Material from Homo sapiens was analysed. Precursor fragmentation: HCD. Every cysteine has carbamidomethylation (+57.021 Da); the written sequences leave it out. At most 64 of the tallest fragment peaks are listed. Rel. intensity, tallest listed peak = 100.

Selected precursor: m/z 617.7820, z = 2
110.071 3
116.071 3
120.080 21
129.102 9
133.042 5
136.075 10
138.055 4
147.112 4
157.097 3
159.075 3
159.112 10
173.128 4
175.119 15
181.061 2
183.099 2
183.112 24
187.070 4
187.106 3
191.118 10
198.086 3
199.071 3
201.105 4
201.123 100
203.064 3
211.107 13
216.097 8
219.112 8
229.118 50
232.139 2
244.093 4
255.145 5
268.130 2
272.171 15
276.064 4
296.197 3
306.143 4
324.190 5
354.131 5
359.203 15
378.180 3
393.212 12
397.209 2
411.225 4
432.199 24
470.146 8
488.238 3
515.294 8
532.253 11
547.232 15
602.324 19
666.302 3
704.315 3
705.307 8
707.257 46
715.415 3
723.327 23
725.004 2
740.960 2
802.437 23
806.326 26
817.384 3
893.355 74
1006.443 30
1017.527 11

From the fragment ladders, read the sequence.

For the precursor at m/z 617.7820 in charge state 2+, the neutral mass is 1233.549 Da.

y ladder (C-terminus first), start = water + proton (19.018):
y1 175.119: +156.101 = R
y2 272.171: +97.052 = P
y3 432.199: +160.028 = C(+57.02)
y4 547.232: +115.033 = D
y5 707.257: +160.025 = C(+57.02)
y6 806.326: +99.069 = V
y7 893.355: +87.029 = S
y8 1006.443: +113.088 = L/I
Remainder from the last y ion to MH+: 228.11 = tentatively D + L/I, or E + V, order unknown

Partial sequence: [228.11 Da]LSVCDCPR. Any L could be I.

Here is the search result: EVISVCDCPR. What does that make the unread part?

EV weighs 228.111, for the gap of 228.11.
Its calculated mass is 1233.548 Da, and the precursor gives 1233.549.

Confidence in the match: very strong
Annotated peaks: 133.042 -> imm. C(cam), 159.112 -> int SV-CO, 175.119 -> y1, 187.106 -> int SV, 201.123 -> a2, 211.107 -> b2-H2O, 229.118 -> b2, 255.145 -> y2-NH3, 272.171 -> y2, 276.064 -> int CD, 324.190 -> b3-H2O, 354.131 -> y5(2+), 411.225 -> b4-H2O, 432.199 -> y3, 547.232 -> y4, 707.257 -> y5, 806.326 -> y6, 893.355 -> y7, 1006.443 -> y8